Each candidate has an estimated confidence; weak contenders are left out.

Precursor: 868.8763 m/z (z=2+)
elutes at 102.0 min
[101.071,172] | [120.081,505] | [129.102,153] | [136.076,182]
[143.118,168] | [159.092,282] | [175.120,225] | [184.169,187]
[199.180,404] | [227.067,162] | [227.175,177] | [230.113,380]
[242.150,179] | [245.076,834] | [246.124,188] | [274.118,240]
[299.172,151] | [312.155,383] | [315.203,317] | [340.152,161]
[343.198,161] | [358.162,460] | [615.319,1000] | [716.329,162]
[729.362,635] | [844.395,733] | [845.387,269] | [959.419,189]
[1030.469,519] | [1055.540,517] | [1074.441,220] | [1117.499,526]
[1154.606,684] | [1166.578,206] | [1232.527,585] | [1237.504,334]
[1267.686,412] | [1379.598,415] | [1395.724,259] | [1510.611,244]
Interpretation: EDIFDSWDNPSANAR
How sure: very strong
Mods: none | Error: -3.3 ppm | Matched intensity: 53% | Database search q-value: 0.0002 | Neutral mass: 1735.738 Da | Stretches of unproven order: E1-D2, P10-A14
Peak labels:
120.081 F immonium
159.092 W immonium
175.120 y1
227.067 b2-H2O
245.076 b2
246.124 internal-SW-CO
274.118 internal-SW
340.152 b3-H2O
358.162 b3
615.319 y6
729.362 y7
844.395 y8
1030.469 y9
1117.499 y10
1232.527 y11
1379.598 y12

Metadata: The enzyme used for digestion was trypsin. The spectra were recorded with HCD fragmentation.